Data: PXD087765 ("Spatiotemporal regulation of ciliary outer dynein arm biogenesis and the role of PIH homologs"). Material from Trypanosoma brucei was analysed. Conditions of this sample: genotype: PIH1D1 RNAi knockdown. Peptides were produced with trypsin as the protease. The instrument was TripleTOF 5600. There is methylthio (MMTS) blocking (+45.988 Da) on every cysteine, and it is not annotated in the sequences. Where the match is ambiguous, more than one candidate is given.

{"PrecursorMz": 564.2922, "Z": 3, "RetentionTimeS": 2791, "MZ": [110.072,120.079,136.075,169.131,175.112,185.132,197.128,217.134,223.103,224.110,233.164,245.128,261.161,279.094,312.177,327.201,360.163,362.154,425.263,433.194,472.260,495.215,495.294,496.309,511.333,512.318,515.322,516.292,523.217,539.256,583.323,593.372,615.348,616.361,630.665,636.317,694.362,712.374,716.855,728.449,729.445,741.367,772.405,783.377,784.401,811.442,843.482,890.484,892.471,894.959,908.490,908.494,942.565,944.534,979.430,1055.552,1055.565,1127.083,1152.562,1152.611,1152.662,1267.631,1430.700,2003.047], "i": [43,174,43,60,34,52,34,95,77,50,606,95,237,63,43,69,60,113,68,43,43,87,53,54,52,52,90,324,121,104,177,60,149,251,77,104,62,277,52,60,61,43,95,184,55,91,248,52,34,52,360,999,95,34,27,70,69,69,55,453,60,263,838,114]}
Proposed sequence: FLYDPFPVESALHR
Confidence in the match: 99%
Alternatives: none
Modifications: none | Chemical formula: C81H115N19O21 | Precursor error: +1.9 ppm | Cleavages seen: 13 of 13 | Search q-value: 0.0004 | Protein match: ATP-dependent RNA helicase, putative (Tb11.02.1930, Q385X9) | Residues: 1735-1748 | Organism: Trypanosoma brucei | Neutral mass: 1689.855 Da | Residues whose order the peaks leave open: none
Peak annotations:
110.072	imm H
120.079	imm F
136.075	imm Y
169.131	internal-PV-CO
175.112	y1+
185.132	internal-AL
197.128	internal-PV
217.134	internal-PF-CO
233.164	a2+
245.128	internal-PF
261.161	b2+
279.094	internal-YD
312.177	y2+
425.263	y3+
496.309	y4+
523.217	internal-YDPF
539.256	b4+
583.323	y5+
636.317	b5+
694.362	y6-H2O+
712.374	y6+
772.405	y13++
783.377	b6+
811.442	y7+
890.484	y8-H2O+
908.494	y8+
1055.565	y9+
1152.611	y10+
1267.631	y11+
1430.700	y12+